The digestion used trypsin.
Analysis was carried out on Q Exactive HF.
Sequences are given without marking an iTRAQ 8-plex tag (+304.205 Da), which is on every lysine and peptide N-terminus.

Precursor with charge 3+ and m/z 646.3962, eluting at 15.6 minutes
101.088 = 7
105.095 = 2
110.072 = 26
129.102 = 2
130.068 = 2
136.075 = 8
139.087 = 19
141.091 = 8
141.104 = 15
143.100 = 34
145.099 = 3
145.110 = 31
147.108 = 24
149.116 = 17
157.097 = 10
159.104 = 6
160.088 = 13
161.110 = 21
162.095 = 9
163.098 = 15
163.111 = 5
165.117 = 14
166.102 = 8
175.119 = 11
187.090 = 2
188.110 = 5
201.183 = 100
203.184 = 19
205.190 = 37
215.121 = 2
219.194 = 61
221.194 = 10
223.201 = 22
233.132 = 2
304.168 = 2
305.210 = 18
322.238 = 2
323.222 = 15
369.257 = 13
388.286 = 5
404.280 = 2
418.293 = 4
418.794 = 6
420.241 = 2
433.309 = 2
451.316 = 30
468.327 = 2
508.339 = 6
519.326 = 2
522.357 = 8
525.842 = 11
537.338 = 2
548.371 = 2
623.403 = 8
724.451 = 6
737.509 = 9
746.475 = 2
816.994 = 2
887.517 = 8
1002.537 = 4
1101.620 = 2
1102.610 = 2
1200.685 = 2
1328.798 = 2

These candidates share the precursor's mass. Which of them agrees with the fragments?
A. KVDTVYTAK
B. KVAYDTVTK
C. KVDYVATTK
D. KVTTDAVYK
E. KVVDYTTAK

E, sequence KVVDYTTAK.

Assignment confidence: 0.99
Matched peaks: 136.075 is imm Y; 369.257 is b1++; 418.794 is b2++; 433.309 is y1-H2O; 451.316 is y1; 468.327 is b3++; 522.357 is y2; 525.842 is b4++; 623.403 is y3; 724.451 is y4; 737.509 is b1; 887.517 is y5; 1002.537 is y6; 1101.620 is y7; 1200.685 is y8